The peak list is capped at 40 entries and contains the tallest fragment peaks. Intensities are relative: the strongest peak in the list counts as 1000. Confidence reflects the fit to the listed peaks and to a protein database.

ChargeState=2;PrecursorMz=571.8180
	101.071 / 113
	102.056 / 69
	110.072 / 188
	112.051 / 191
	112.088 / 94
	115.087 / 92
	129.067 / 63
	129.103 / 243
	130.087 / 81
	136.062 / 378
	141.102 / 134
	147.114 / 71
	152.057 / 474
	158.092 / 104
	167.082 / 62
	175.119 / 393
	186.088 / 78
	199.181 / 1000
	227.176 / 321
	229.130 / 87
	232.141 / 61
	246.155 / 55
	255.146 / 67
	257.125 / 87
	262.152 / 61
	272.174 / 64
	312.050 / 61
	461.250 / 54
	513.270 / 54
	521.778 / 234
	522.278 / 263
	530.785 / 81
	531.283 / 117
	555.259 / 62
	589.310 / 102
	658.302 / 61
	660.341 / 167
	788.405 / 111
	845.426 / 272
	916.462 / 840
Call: LIAGGAAQNTAR (very high)
Formula: C47H83N17O16
Theoretical neutral mass: 1141.6204 Da
Mass error: +0.9 ppm
Bond coverage: 8 of 11
Protein: adenosine kinase (NCU00414, Q7RYP8)
Taxon: Neurospora crassa
Neutral mass: 1141.621 Da
Residues whose order the peaks leave open: G5-A6, N9-T10
Peak annotations:
	101.071 / 113 (immonium Q)
	102.056 / 69 (n/a)
	110.072 / 188 (n/a)
	112.051 / 191 (n/a)
	112.088 / 94 (immonium R-NH3)
	115.087 / 92 (n/a)
	129.067 / 63 (AG internal)
	129.103 / 243 (n/a)
	130.087 / 81 (n/a)
	136.062 / 378 (n/a)
	141.102 / 134 (n/a)
	147.114 / 71 (n/a)
	152.057 / 474 (n/a)
	158.092 / 104 (y(1)-NH3)
	167.082 / 62 (n/a)
	175.119 / 393 (y(1))
	186.088 / 78 (AGG internal)
	199.181 / 1000 (a(2))
	227.176 / 321 (b(2))
	229.130 / 87 (y(2)-NH3)
	232.141 / 61 (n/a)
	246.155 / 55 (y(2))
	255.146 / 67 (n/a)
	257.125 / 87 (AGGA internal)
	262.152 / 61 (n/a)
	272.174 / 64 (n/a)
	312.050 / 61 (n/a)
	461.250 / 54 (y(4))
	513.270 / 54 (n/a)
	521.778 / 234 (n/a)
	522.278 / 263 (n/a)
	530.785 / 81 (n/a)
	531.283 / 117 (n/a)
	555.259 / 62 (n/a)
	589.310 / 102 (y(5))
	658.302 / 61 (n/a)
	660.341 / 167 (y(6))
	788.405 / 111 (y(8))
	845.426 / 272 (y(9))
	916.462 / 840 (y(10))

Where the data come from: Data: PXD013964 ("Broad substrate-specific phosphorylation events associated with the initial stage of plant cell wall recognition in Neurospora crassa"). The sample originates from Neurospora crassa. The sample: strain: FGSC 2489; genotype: wild type; medium: Vogel's salts, pre-grown on 2% sucrose; treatment: D-xylose; dose: 2 mM; time: 2 minute; extract: IMAC phosphopeptide enrichment. Protease for the digest: trypsin. Measurements were performed with Q Exactive as the instrument.